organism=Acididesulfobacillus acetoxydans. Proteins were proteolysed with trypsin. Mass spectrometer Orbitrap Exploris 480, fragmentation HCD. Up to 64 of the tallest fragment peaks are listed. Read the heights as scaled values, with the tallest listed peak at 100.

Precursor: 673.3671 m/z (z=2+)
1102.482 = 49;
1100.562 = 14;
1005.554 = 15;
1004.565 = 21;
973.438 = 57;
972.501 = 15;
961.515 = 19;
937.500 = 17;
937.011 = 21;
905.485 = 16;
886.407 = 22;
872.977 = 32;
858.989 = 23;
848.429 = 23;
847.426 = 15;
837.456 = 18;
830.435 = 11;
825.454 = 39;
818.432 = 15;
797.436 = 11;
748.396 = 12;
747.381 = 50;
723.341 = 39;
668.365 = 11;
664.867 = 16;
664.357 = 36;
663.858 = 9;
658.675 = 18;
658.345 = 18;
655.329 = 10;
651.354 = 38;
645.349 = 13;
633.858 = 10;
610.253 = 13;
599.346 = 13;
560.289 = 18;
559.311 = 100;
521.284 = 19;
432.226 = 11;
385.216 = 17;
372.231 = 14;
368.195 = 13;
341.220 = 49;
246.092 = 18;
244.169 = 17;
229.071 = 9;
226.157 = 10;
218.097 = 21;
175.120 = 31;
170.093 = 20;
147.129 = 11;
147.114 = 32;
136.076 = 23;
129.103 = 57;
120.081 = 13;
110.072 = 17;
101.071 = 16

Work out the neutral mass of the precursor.
First m/z − 1.00728, then × 2: 1344.720 Da.

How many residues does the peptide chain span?
It contains 11 residues.

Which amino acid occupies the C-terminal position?
That is arginine (R).

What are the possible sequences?
LDRLTPEFQAR (prob. 0.99)

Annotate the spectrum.
immonium Q: 101.071
immonium F: 120.081
y(1): 175.120
b(3)-NH3: 368.195
b(3): 385.216
y(4): 521.284
y(9) 2+: 559.311
b(5): 599.346
p-H2O 2+: 664.357
y(6): 747.381
b(7): 825.454
y(7): 848.429
y(8): 961.515
b(9): 1100.562
Likely also present: NMESYYQEAGR, charge 2, m/z 674.29; its peaks: b(2) 246.092, y(6) 723.341, y(7) 886.407, y(8) 973.438, y(9) 1102.482